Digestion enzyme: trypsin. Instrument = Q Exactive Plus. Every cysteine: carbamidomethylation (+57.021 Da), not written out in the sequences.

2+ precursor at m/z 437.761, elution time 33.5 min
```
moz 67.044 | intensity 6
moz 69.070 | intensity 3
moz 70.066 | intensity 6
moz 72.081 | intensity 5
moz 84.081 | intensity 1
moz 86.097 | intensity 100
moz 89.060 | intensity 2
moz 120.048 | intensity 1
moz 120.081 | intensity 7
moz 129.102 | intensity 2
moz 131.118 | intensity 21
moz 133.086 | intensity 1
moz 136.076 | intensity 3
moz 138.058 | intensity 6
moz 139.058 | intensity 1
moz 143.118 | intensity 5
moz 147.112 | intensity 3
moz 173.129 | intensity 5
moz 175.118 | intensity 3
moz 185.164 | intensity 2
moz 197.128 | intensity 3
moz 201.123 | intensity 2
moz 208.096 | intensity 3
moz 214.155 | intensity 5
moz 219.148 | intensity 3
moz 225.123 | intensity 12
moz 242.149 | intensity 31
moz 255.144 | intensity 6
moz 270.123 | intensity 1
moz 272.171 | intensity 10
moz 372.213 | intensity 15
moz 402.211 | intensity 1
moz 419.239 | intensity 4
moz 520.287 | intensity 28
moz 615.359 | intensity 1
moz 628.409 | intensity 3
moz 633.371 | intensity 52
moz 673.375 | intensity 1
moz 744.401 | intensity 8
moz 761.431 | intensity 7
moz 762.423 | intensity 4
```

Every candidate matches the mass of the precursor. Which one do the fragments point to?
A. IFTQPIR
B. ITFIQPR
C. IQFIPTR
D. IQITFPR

IQITFPR, choice D.

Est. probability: 0.99
Peak identities: 175.118 y1, 272.171 y2, 419.239 y3, 520.287 y4, 633.371 y5, 761.431 y6, 242.149 b2, 255.144 y2-NH3, 402.211 y3-NH3, 615.359 y5-H2O, 744.401 y6-NH3, 372.213 y6-H2O++, 225.123 b2-NH3, 214.155 a2, 70.066 Imm-P, 86.097 Imm-L/I, 120.081 Imm-F